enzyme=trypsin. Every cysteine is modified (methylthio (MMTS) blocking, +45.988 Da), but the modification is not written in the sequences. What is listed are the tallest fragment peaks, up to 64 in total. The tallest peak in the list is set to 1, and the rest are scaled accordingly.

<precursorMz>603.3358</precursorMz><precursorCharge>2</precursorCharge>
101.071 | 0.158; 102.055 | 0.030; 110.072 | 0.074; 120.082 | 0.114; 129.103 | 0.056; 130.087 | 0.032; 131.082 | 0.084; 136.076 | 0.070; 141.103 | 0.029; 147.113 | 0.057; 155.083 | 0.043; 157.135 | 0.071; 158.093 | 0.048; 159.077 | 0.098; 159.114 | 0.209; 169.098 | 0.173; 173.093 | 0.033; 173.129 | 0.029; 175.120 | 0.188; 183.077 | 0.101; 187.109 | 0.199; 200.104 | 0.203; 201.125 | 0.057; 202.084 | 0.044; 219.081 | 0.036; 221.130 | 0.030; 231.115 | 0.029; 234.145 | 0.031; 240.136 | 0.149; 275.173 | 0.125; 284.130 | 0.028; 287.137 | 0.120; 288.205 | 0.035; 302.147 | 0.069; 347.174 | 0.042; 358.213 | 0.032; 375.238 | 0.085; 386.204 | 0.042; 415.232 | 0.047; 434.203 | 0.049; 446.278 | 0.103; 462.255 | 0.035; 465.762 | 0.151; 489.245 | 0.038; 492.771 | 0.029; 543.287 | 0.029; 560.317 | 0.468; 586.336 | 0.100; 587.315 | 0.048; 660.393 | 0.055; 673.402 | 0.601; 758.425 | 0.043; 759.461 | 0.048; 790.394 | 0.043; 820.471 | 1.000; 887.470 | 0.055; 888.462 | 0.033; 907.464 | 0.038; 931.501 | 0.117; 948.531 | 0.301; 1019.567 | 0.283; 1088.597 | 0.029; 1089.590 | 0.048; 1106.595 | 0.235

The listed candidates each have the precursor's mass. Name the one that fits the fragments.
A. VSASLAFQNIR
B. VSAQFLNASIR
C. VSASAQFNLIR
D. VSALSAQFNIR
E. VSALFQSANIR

Choice B, VSAQFLNASIR. Matched b and y ions by option: 6 for A, 12 for B, 6 for C, 6 for D and 7 for E.

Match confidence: secure, 99%
Fragment matches: 101.071 = imm(Q); 120.082 = imm(F); 131.082 = int SA-CO; 158.093 = y1-NH3; 159.077 = int SA; 159.114 = a2; 169.098 = b2-H2O; 173.129 = int SI-CO; 175.120 = y1; 187.109 = b2; 200.104 = int AQ; 201.125 = int SI; 240.136 = b3-H2O; 287.137 = int SAQ; 288.205 = y2; 347.174 = int AQF; 358.213 = y3-NH3; 375.238 = y3; 386.204 = b4; 434.203 = int SAQF; 446.278 = y4; 465.762 = y8-H2O²⁺; 543.287 = y5-NH3; 560.317 = y5; 673.402 = y6; 820.471 = y7; 931.501 = y8-NH3; 948.531 = y8; 1019.567 = y9; 1088.597 = y10-H2O; 1106.595 = y10